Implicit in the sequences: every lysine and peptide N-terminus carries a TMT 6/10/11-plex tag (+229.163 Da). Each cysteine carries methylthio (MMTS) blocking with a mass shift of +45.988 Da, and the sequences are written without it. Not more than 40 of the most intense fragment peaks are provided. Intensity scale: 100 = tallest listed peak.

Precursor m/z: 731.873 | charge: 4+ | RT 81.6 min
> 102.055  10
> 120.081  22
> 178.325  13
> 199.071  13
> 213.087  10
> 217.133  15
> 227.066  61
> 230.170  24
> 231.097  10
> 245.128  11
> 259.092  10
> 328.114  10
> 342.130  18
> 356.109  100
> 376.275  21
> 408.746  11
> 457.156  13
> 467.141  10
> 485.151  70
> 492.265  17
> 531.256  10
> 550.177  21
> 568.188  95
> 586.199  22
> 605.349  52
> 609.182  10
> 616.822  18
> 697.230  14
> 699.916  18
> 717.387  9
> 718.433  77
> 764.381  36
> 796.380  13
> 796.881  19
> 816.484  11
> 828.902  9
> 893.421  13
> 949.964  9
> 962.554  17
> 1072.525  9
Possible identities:
* DFLLPFLEEPM[+15.9949]DTEADLQFRPR (fairly high, 90%)
Formula: C130[13C]4H203N30[15N]O40S
Calculated monoisotopic mass: 2923.4629 Da
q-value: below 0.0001
Species: Mus musculus
Measured neutral mass: 2923.463 Da
Matched peaks: 102.055 is immonium E | 120.081 is immonium F | 230.170 is tag ion | 408.746 is y6^2 | 492.265 is b2 | 531.256 is y13^3 | 605.349 is b3 | 616.822 is y10^2 | 718.433 is b4 | 764.381 is y13-CH4SO^2 | 796.380 is y13^2 | 796.881 is y13^2+i | 816.484 is y6 | 962.554 is b6

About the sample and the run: The sample was taken from Mus musculus. Recorded for this sample: strain: C57BL/6J; material: quadriceps muscle; extract: TiO2 phosphopeptide enrichment (acetyl-lysine flow-through); sex: female; mixed groups: young, aged, aged + Corylin, pooled reference. Protein cleavage by trypsin. The spectra were recorded on Orbitrap Fusion Lumos.